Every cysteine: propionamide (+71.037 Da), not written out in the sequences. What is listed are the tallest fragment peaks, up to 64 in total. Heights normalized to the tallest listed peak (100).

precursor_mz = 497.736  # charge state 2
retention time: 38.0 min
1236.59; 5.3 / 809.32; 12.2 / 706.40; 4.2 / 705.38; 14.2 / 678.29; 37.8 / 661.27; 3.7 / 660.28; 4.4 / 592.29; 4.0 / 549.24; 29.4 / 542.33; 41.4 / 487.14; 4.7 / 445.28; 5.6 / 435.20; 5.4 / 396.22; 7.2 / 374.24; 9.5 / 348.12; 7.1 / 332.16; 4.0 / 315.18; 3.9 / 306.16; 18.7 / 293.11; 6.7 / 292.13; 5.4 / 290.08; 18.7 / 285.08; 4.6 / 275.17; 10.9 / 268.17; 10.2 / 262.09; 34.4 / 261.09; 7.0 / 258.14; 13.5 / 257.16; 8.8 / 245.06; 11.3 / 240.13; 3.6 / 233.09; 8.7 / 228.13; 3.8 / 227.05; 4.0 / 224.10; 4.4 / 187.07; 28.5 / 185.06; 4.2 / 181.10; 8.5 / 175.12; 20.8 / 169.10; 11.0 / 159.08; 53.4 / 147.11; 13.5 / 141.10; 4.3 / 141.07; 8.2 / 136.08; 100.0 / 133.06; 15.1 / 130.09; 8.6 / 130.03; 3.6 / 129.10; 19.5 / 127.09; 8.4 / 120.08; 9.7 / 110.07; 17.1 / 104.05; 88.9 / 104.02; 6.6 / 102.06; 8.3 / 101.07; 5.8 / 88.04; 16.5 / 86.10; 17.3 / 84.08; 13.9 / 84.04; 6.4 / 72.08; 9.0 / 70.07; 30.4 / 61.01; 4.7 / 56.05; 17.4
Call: DCYPAVQK [secure]
Mods: only the fixed ones; Calculated monoisotopic mass: 993.4590 Da; Intensity explained: 43%; Protein: Importin subunit beta-1 (KPNB1, Q14974); Protein positions: 542-549; Organism: Homo sapiens; Neutral mass: 993.457 Da; Residues whose order the peaks leave open: D1-C2
Peaks accounted for:
| m/z | ion |
|---|---|
| 70.07 | Imm-P |
| 72.08 | Imm-V |
| 84.04 | Imm-Q-NH3 |
| 84.08 | Imm-K-NH3 |
| 88.04 | a1 |
| 101.07 | Imm-Q |
| 129.10 | y1-H2O |
| 130.09 | y1-NH3 |
| 136.08 | Imm-Y |
| 147.11 | y1 |
| 257.16 | y2-H2O |
| 258.14 | y2-NH3 |
| 262.09 | a2 |
| 268.17 | internal-PAV |
| 275.17 | y2 |
| 290.08 | b2 |
| 332.16 | internal-YPA |
| 374.24 | y3 |
| 396.22 | internal-PAVQ |
| 445.28 | y4 |
| 542.33 | y5 |
| 705.38 | y6 |
Further peaks fit a co-eluting peptide: DAMENEMR/2 at m/z 498.20, with y1 175.12, b2 187.07, y2 306.16, y3 435.20, y4 549.24, y5 678.29, y6 809.32

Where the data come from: Source species: Homo sapiens. Conditions of this sample: strain: SH-SY5Y; material: cell lysate tryptic digest (pooled, untreated cells); treatment: none (unconverted control digest); dose: none. Protein digestion was performed with trypsin. Tandem mass spectra were obtained on Q Exactive.